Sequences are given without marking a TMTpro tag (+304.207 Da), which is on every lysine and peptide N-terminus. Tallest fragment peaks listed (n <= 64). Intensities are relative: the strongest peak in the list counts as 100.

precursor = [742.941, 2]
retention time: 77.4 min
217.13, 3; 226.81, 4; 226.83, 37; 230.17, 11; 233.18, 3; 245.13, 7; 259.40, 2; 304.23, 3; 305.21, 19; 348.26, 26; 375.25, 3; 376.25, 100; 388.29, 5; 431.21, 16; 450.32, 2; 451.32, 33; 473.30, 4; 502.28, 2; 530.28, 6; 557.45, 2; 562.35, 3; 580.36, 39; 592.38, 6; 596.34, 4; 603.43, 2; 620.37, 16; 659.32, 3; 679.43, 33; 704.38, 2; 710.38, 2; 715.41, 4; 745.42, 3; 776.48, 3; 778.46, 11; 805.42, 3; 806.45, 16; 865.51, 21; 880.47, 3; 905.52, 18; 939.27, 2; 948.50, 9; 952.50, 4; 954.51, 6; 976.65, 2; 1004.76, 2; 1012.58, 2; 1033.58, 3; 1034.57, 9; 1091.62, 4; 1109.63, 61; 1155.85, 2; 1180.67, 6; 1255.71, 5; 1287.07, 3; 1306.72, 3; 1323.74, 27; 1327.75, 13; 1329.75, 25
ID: APFWVEK
Assignment confidence: 99%
Modifications: only the fixed ones | Calculated monoisotopic mass: 1483.8684 Da | Intensity explained: 68% | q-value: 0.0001 | Order not fixed by the main ion series: none
Marked peaks:
- b(1), 376.25
- y(6), 1109.63
- y(2), 580.36
- y(1), 451.32
- y(3), 679.43
- a(1), 348.26
- y(4), 865.51
- tag ion, 305.21
- b(5), 905.52
- int(PFW), 431.21
- b(4), 806.45
- b(3), 620.37
- a(4), 778.46
- b(6), 1034.57
- int(PF), 245.13
- a(3), 592.38
- int(PFWV), 530.28
- y(6)-H2O, 1091.62
- b(2), 473.30
- int(PFWVE), 659.32
- int(PF-CO), 217.13
- y(2)-H2O, 562.35
- y(5), 1012.58

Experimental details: Proteins were digested with trypsin. Instrument of acquisition: Orbitrap Fusion Lumos.